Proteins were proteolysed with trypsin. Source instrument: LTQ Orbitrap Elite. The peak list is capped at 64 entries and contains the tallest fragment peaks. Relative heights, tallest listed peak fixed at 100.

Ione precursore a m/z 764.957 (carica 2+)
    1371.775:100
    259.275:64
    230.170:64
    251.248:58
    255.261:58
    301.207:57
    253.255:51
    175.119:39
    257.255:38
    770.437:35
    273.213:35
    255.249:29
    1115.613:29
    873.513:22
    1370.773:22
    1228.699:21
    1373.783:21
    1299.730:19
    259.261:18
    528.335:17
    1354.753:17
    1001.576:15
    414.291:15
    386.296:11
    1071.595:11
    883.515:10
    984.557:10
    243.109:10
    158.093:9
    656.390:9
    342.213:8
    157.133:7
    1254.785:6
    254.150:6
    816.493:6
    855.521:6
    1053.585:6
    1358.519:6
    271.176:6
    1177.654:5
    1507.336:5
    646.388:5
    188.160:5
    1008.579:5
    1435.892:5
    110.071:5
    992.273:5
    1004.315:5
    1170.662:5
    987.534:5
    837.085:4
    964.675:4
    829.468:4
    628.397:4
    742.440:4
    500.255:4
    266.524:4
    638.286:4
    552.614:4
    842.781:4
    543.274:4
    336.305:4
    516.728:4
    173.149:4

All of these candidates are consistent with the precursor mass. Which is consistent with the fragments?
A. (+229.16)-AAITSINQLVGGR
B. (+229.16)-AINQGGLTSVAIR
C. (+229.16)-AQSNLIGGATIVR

(+229.16)-AINQGGLTSVAIR, listed as B.

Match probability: 99%
Annotation: 175.119 y1 | 646.388 y6 | 816.493 y8 | 873.513 y9 | 1001.576 y10 | 1115.613 y11 | 1228.699 y12 | 301.207 b1 | 414.291 b2 | 528.335 b3 | 656.390 b4 | 770.437 b6 | 883.515 b7 | 984.557 b8 | 1071.595 b9 | 1170.662 b10 | 158.093 y1-NH3 | 271.176 y2-NH3 | 342.213 y3-NH3 | 742.440 y7-NH3 | 1053.585 b9-H2O | 273.213 a1 | 386.296 a2 | 628.397 a4 | 855.521 a7 | 243.109 int. QGG | 230.170 cleaved tag